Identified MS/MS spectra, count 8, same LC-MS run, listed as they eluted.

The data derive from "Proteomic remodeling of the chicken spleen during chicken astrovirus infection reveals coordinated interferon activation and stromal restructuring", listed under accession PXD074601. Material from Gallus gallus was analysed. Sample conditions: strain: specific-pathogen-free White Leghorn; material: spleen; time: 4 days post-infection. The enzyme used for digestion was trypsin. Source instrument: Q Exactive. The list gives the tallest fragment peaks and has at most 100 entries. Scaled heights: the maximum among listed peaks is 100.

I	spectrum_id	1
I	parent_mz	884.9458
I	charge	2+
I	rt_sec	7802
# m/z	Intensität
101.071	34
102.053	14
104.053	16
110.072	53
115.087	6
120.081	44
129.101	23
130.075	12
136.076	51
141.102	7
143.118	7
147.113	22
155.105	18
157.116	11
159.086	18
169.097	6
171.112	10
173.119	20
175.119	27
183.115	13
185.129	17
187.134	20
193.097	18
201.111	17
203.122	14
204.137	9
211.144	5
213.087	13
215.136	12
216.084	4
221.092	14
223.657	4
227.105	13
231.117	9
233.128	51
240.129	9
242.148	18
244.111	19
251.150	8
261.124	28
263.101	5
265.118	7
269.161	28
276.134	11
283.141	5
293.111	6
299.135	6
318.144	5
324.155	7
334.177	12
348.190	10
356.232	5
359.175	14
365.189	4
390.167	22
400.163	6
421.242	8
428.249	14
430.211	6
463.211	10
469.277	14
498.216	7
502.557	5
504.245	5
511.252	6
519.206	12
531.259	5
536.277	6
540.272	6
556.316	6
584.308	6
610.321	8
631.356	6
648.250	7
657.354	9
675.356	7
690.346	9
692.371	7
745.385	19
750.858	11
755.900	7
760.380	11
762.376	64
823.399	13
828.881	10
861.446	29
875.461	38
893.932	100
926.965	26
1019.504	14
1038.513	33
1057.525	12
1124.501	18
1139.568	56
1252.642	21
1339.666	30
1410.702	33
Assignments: y1 175.119; y4 536.277; y6 762.376; y7 875.461; y8 1038.513; y9 1139.568; y10 1252.642; y11 1339.666; y12 1410.702; b2 231.117; b3 359.175; b4 430.211; y8-NH3++ 511.252; a2 203.122; Imm-Q 101.071; Imm-M 104.053; Imm-F 120.081; Imm-Y 136.076
Proposed peptide: VMQASLTYLPEDFVR
Certainty: 0.90
Mods: none
Chemical formula: C80H125N19O24S
Mass error: -5.4 ppm
Backbone bonds with an ion: 10 of 14
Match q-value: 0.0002
Stretches of unproven order: V1-M2, P10-E11, D12-V14

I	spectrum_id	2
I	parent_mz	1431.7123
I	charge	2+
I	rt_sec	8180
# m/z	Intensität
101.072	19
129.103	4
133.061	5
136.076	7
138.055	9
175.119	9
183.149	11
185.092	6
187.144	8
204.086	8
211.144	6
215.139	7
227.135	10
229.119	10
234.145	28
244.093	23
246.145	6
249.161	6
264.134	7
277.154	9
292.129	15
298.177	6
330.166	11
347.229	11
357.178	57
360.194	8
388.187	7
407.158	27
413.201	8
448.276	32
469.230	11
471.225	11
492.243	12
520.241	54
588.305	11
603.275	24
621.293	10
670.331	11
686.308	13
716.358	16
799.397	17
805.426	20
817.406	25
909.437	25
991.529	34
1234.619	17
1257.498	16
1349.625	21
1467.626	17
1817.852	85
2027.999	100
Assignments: y2 234.145; y3 347.229; y4 448.276; y7 805.426; y9 991.529; y11 1234.619; y16 1817.852; y16++ 909.437; y18 2027.999; b2 229.119; b3 357.178; b4 520.241; y1-H2O 129.103; b6-H2O 716.358; b7-H2O 817.406; a4 492.243; int. PL-CO 183.149; int. LT-CO 187.144; int. PL 211.144; int. LT 215.139; int. DQ 244.093; int. YL-CO 249.161; int. QY-CO 264.134; int. YL 277.154; int. QY 292.129; int. DIT 330.166; int. DQY 407.158; int. LPEE 469.230; Imm-Q 101.072; Imm-Y 136.076
Proposed peptide: LDQYLTTPLPEEIDQDSVEDITISK
Certainty: 0.98
Mods: none
Chemical formula: C125H200N28O48
Mass error: +1.1 ppm
Backbone bonds with an ion: 11 of 24
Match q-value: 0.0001
Stretches of unproven order: L1-D2, L5-T7, P8-L9, P10-D14, Q15-D16, S17-V18, E19-I21, S24-K25

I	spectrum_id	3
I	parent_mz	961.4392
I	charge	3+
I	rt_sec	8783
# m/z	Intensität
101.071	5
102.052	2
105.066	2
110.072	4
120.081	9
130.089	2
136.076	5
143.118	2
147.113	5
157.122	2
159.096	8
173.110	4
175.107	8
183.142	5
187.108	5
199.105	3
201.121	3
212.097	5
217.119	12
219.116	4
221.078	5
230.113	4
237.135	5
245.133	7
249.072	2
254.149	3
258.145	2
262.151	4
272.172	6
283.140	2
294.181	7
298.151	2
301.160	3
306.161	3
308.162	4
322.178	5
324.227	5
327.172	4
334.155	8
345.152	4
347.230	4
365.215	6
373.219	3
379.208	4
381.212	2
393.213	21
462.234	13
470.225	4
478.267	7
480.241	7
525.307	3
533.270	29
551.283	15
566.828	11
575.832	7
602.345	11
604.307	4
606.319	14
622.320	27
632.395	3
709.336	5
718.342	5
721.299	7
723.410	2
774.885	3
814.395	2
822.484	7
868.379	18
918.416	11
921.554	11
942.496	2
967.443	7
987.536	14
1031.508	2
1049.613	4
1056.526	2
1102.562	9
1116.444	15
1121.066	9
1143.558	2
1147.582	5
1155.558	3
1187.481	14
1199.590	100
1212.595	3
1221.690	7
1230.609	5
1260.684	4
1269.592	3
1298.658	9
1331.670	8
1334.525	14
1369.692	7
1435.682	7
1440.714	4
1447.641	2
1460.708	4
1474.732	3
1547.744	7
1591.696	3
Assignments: y2 262.151; y7 868.379; y8 967.443; y9 1116.444; y10 1187.481; y12 1447.641; y14 1591.696; b2 237.135; b4 379.208; b15 1435.682; b15++ 718.342; b16++ 774.885; b15-H2O++ 709.336; Imm-Q 101.071; Imm-H 110.072; Imm-F 120.081
Proposed peptide: VHAAVQPGSLDSESGIFAC[Methylthio]VFDQSESR
Certainty: 0.90
Mods: methylthio (MMTS) blocking on C19
Chemical formula: C122H188N34O43S2
Mass error: -1.8 ppm
Backbone bonds with an ion: 10 of 26
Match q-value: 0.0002
Stretches of unproven order: V1-H2, V5-E13, S14-G15, F21-E25, S26-R27
Probable co-eluting peptide: RPLIDQVVQTALSETQDPEEVSVTVK, charge 3, m/z 961.18; its peaks: y1 147.113; y3 347.230; y6 632.395; b6 723.410; b7 822.484; b8 921.554; y9 987.536; b9 1049.613; y10 1102.562; b11 1221.690; y12 1331.670; y13 1460.708; y14 1547.744

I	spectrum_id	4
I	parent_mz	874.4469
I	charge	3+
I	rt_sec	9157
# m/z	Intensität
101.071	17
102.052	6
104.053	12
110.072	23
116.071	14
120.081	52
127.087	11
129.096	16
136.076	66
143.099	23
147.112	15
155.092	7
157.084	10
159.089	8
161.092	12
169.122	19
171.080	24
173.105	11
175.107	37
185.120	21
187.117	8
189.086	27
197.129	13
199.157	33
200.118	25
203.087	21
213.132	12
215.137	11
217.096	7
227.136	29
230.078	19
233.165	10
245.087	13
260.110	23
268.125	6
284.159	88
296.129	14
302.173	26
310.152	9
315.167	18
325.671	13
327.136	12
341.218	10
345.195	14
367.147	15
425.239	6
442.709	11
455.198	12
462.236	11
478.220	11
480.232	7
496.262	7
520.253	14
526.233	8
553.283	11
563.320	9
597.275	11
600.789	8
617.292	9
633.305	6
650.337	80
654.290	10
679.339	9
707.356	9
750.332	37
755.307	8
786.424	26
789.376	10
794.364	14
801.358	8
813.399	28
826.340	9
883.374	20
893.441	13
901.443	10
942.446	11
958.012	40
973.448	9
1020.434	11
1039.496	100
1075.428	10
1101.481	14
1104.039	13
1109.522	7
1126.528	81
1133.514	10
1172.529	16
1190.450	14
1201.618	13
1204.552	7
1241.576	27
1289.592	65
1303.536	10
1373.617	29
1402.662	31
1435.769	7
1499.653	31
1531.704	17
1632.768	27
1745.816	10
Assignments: y4 496.262; y5 553.283; y6 650.337; y6++ 325.671; y7 813.399; y8 942.446; y9 1039.496; y9++ 520.253; y10 1126.528; y11 1289.592; y12 1402.662; y13 1531.704; y14 1632.768; y19++ 1104.039; b2 189.086; b3 302.173; y6-NH3 633.305; b2-H2O 171.080; b3-H2O 284.159; a2 161.092; int. TL-H2O 197.129; int. TL 215.137; int. INS 315.167; int. LIN 341.218; int. NSLF 462.236; Imm-H 110.072; Imm-F 120.081; Imm-Y 136.076
Proposed peptide: STLINSLFLTELYSPEYPGPSHR
Certainty: 0.99
Mods: none
Chemical formula: C120H181N29O37
Mass error: +0.6 ppm
Backbone bonds with an ion: 14 of 22
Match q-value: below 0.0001
Stretches of unproven order: S1-T2, N5-L9, P20-R23

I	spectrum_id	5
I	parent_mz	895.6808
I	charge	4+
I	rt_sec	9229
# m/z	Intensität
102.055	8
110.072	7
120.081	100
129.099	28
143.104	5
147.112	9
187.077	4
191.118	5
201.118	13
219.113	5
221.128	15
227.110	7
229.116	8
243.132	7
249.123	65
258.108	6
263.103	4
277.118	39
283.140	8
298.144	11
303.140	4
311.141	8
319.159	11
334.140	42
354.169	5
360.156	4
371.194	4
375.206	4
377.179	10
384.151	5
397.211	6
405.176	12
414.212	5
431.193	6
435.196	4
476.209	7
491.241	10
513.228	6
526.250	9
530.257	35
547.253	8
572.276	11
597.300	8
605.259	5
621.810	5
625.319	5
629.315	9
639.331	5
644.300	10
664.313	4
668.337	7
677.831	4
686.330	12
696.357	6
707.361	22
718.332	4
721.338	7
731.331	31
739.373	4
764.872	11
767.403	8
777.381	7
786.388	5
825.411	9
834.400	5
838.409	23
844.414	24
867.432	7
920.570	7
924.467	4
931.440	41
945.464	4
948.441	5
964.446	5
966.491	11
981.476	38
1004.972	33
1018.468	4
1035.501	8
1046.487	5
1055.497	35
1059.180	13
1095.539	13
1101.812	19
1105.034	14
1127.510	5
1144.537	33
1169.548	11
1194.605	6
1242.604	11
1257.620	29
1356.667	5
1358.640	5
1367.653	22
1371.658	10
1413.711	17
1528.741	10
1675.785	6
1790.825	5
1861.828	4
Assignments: y1 147.112; y3 319.159; y5 530.257; y6 644.300; y7 731.331; y8 844.414; y9 981.476; y9++ 491.241; y10 1144.537; y11 1257.620; y11++ 629.315; y13 1413.711; y13++ 707.361; y14 1528.741; y14++ 764.872; y15++ 838.409; y16 1790.825; y17++ 931.440; y18++ 1004.972; y19++ 1055.497; y20++ 1105.034; y21++ 1169.548; y25++ 1367.653; y29+++ 1035.501; y30+++ 1059.180; b2 277.118; b3 334.140; b4 405.176; b5 476.209; b6 547.253; b12++ 572.276; b13 1242.604; b13++ 621.810; b14 1371.658; b14++ 686.330; b16++ 786.388; y5-NH3 513.228; y9-NH3 964.446; y10-NH3 1127.510; y19-H2O++ 1046.487; y25-H2O++ 1358.640; b16-H2O++ 777.381; a2 249.123; a4 377.179; int. FA-CO 191.118; int. FA 219.113; int. EGA 258.108; int. DF 263.103; int. PNGD 384.151; int. PEAV 397.211; int. LYH 414.212; int. PEAVE 526.250; int. PEAVEV 625.319; Imm-E 102.055; Imm-H 110.072; Imm-F 120.081
Proposed peptide: FEGAAAGNKPEAVEVTFADFDGVLYHISNPNGDK
Certainty: 0.99
Mods: none
Chemical formula: C160H235N41O53
Mass error: -0.4 ppm
Backbone bonds with an ion: 25 of 33
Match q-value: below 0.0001
Stretches of unproven order: F1-E2, G7-K9, P10-A12, G22-V23, P30-N31, G32-D33

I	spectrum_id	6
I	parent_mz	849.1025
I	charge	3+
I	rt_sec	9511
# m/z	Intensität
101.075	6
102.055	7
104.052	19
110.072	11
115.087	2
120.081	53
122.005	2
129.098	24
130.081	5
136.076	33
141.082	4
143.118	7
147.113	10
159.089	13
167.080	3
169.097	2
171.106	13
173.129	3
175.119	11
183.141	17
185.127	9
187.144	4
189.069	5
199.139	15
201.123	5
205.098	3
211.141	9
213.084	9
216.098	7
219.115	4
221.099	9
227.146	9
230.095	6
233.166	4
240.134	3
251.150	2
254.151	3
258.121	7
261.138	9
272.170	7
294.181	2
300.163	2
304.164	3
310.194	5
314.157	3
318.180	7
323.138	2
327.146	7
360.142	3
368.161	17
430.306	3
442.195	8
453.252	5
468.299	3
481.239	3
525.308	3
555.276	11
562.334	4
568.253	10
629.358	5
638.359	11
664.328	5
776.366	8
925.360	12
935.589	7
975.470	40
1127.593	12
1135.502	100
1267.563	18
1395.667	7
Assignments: y1 175.119; y2 304.164; y6 776.366; y7 925.360; y9 1135.502; y9++ 568.253; y17++ 975.470; b8 935.589; b8++ 468.299; b10++ 562.334; b9-NH3++ 525.308; int. PLC[Methylthio] 360.142; Imm-E 102.055; Imm-M 104.052; Imm-W 159.089
Proposed peptide: QEIKPILLMGSTVPLC[Methylthio]SAQWER
Certainty: 0.90
Mods: methylthio (MMTS) blocking on C16
Chemical formula: C112H185N29O32S3
Mass error: -1.8 ppm
Backbone bonds with an ion: 8 of 21
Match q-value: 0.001
Stretches of unproven order: Q1-P5, M9-G10, S11-V13, P14-L15, S17-W20

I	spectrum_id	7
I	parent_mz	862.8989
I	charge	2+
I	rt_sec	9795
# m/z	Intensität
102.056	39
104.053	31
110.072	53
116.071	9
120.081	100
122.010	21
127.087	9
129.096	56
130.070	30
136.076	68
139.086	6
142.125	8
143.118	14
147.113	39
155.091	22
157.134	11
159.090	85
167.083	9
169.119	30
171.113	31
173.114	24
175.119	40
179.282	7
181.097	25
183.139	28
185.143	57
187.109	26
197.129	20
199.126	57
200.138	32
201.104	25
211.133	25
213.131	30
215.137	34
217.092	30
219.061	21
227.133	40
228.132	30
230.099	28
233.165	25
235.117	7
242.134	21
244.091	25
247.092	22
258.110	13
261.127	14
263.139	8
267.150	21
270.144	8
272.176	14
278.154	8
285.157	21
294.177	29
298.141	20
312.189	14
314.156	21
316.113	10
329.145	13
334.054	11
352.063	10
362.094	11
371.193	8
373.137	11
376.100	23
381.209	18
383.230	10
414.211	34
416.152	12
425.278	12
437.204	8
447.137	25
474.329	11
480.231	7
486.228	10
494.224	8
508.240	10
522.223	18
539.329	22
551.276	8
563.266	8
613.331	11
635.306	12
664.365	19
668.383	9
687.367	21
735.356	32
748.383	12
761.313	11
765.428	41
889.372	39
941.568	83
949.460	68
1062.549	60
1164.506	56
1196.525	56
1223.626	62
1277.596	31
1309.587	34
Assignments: y1 147.113; y2 278.154; y4 522.223; y5 635.306; y6 748.383; y8 949.460; y9 1062.549; y12++ 687.367; b3 352.063; y2-NH3 261.127; b3-H2O 334.054; a1 122.010; Imm-E 102.056; Imm-M 104.053
Proposed peptide: C[Methylthio]SDPTLLSNLLDEMK
Certainty: 0.90
Mods: methylthio (MMTS) blocking on C1
Chemical formula: C71H121N17O26S3
Mass error: +0.1 ppm
Backbone bonds with an ion: 8 of 14
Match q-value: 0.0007
Stretches of unproven order: C1-D3, P4-L6, S8-N9, D12-E13

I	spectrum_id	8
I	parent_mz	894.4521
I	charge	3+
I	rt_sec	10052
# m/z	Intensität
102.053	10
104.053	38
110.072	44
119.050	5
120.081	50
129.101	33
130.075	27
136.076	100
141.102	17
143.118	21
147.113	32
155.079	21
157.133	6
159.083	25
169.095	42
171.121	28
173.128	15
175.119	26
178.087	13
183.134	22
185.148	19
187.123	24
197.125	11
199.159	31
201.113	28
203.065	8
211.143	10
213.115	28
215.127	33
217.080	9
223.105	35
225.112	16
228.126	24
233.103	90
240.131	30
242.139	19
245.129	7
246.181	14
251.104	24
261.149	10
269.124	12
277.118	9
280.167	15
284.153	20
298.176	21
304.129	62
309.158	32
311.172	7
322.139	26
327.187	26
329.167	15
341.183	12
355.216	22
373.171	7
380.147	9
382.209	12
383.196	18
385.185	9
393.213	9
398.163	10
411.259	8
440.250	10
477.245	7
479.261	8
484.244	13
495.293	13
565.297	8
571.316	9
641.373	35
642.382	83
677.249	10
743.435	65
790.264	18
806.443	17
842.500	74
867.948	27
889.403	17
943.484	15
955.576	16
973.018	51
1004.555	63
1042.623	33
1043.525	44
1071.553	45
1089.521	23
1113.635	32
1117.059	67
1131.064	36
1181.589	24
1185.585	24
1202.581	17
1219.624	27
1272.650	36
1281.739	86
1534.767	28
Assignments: y1 147.113; y2 246.181; y8 1004.555; y9++ 571.316; y10 1272.650; y12 1534.767; y14++ 867.948; y16++ 973.018; y19++ 1131.064; b2 251.104; b3 322.139; y1-H2O 129.101; b3-H2O 304.129; a2 223.105; int. PLS-H2O 280.167; int. PLS 298.176; int. SAVD 373.171; int. PLSL 411.259; Imm-M 104.053; Imm-H 110.072; Imm-F 120.081; Imm-Y 136.076
Proposed peptide: YSAVDSNPLSLYVMHPFWNTIVK
Certainty: 0.99
Mods: none
Chemical formula: C126H185N29O34S
Mass error: -0.5 ppm
Backbone bonds with an ion: 11 of 22
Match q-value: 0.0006
Stretches of unproven order: Y1-S2, D5-N7, P8-L9, S10-L11, Y12-V13, P16-I21